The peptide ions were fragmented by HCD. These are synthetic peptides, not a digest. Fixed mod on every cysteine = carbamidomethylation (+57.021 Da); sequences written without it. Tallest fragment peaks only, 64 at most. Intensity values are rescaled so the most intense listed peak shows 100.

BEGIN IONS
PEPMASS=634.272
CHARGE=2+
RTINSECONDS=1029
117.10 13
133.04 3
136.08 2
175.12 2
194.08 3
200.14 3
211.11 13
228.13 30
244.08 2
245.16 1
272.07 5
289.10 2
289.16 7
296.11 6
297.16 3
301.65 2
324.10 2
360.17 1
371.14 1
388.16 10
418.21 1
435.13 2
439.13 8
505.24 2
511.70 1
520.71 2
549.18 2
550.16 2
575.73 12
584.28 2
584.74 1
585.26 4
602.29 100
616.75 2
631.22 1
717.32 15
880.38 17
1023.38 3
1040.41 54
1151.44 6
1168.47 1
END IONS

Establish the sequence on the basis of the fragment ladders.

Precursor m/z 634.272 at 2+ works out to 1266.529 Da neutral mass.

The y-ion series, read from the C-terminus, with a start of 19.018 (water plus a proton):
y1 175.12: +156.10 = R
y2 289.16: +114.04 = N
y3 418.21: +129.05 = E
y4 505.24: +87.03 = S
y5 602.29: +97.05 = P
y6 717.32: +115.03 = D
y7 880.38: +163.06 = Y
y8 1040.41: +160.03 = C(+57.02)
y9 1168.47: +128.06 = Q
Delta (MH+ - last y): 99.07 = V

Reading the b ions from the N-terminus, with a proton (1.007) as the start:
b2 228.13: +227.12 = tentatively A + R, or L/I + N, or Q + V, order unknown
b3 388.16: +160.03 = C(+57.02)

VQCYDPSENR matches; calculated mass 1266.530 Da.

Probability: 0.99
Marked peaks:
  133.04 imm(C(cam))
  136.08 imm(Y)
  175.12 y1+
  200.14 a2+
  211.11 b2-NH3+
  228.13 b2+
  289.10 QC internal
  289.16 y2+
  296.11 CY-CO internal
  301.65 y5++
  324.10 CY internal
  360.17 a3+
  371.14 b3-NH3+
  388.16 b3+
  418.21 y3+
  439.13 CYD internal
  505.24 y4+
  511.70 y8-H2O++
  520.71 y8++
  575.73 y9-H2O++
  584.28 y5-H2O+
  584.74 y9++
  585.26 y5-NH3+
  602.29 y5+
  717.32 y6+
  880.38 y7+
  1023.38 y8-NH3+
  1040.41 y8+
  1151.44 y9-NH3+
  1168.47 y9+